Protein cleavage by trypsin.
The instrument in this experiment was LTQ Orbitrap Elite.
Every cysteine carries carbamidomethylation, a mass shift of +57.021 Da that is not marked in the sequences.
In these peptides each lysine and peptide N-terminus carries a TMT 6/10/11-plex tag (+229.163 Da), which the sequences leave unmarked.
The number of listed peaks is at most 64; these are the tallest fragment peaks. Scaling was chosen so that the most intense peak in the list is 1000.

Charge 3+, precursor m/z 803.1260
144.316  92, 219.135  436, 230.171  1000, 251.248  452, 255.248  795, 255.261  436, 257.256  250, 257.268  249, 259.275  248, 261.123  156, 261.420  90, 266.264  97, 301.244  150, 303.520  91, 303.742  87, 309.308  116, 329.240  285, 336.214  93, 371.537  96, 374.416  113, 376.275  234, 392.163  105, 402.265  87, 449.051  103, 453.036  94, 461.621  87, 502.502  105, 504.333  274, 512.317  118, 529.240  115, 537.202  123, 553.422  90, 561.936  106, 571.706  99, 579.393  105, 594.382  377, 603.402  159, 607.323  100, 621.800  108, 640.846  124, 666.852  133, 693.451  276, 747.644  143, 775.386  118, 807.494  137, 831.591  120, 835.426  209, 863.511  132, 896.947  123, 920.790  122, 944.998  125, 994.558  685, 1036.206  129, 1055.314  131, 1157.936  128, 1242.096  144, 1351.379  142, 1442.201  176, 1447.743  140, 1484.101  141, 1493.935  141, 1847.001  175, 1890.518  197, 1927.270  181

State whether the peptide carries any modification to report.
No, none to report.

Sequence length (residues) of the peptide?
Its length is 17 residues.

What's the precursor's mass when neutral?
The neutral mass is 2406.356 Da, from (m/z − 1.00728) × 3.

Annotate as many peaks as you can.
376.28 is y1 +K; 504.33 is y2 +Q; 603.40 is y3 +V; 994.56 is y6 +PYM; 329.24 is b1 +V; 594.38 is b4 +PPA; 693.45 is b5 +V; 807.49 is b6 +N; 301.24 is a1; 392.16 is int PYM; 607.32 is int PPAVNQ; 230.17 is cleaved tag

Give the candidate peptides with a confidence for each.
VPPAVNQVELHPYMVQK, probability 99%

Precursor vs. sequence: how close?
The calculated m/z comes out at 803.1239, for an error of +2.6 ppm.

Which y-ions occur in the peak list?
y1, y2, y3 and y6.